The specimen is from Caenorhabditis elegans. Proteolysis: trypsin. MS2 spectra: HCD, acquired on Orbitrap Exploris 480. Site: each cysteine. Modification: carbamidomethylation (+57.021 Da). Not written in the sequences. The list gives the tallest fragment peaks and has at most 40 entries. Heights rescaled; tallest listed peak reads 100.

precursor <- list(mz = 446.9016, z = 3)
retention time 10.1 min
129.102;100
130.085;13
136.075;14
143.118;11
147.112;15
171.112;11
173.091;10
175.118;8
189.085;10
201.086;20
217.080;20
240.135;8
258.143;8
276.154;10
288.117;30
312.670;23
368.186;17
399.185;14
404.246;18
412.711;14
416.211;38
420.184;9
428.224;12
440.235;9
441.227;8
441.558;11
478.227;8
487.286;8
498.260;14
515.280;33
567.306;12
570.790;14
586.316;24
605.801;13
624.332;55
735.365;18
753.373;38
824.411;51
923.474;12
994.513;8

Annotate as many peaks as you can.
147.112 y1
276.154 y2
404.246 y3
567.306 y4
624.332 y5
312.670 y5++
753.373 y6
824.411 y7
412.711 y7++
923.474 y8
994.513 y9
605.801 y11++
173.091 b3++
416.211 b4
515.280 b5
258.143 b5++
586.316 b6
129.102 y1-H2O
130.085 y1-NH3
735.365 y6-H2O
368.186 y6-H2O++
399.185 b4-NH3
487.286 a5
441.227 precursor-NH3+++
143.118 AV-CO internal
171.112 AV internal
189.085 SE-CO internal
201.086 EA internal
217.080 SE internal
288.117 SEA internal
478.227 EGYK internal
136.075 immonium Y
441.558 precursor-NH3+++ 13C

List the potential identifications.
* KSEAVAEGYKEK	99%

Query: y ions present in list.
y1, y2, y3, y4, y5, y6, y7, y8, y9 and y11.

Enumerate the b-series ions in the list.
b3, b4, b5 and b6.

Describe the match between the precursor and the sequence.
Calc. m/z 446.9015, error +0.2 ppm.

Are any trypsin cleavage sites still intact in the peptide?
2 in total, after K1 and K10.